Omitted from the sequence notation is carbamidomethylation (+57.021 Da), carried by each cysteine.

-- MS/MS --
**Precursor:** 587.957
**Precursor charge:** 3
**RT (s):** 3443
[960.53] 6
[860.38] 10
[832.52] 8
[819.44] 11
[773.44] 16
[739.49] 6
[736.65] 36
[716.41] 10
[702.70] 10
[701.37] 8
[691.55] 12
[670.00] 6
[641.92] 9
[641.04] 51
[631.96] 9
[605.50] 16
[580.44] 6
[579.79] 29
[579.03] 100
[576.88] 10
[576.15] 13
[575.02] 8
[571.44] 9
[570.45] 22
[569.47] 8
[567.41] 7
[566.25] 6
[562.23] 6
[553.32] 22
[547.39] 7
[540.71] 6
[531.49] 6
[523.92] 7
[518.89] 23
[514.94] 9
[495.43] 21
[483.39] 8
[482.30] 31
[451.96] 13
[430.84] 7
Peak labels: y4 (482.30) | y5 (553.32) | y6 (716.41) | y7 (773.44) | y8 (860.38) | y8^2+ (430.84) | y10^2+ (540.71) | b5 (569.47) | b7 (739.49) | b8^2+ (451.96) | b9^2+ (495.43) | b10^2+ (523.92) | b11^2+ (605.50) | b12^2+ (641.04) | b10-H2O^2+ (514.94) | b12-H2O^2+ (631.96) | y4 13C (483.39)
Likeliest peptide: RPVSEIGYSGYAGSYR (prob. 0.99)
Molecular formula: C78H116N22O25 | Share of listed intensity explained: 41% | Bond coverage: 8 of 15 | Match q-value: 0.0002 | Observed mass: 1760.849 Da | Residues whose order the peaks leave open: R1-E5, G13-R16

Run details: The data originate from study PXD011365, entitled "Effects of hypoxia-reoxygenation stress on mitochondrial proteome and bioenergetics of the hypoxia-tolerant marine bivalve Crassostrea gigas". Species sampled: Magallana gigas. Sample conditions: material: gill mitochondria; extract: phosphoprotein-enriched mitochondrial proteins. Proteolytic enzyme: trypsin. Fragmentation mode: CID. Fragment m/z values are accurate only to about 0.5.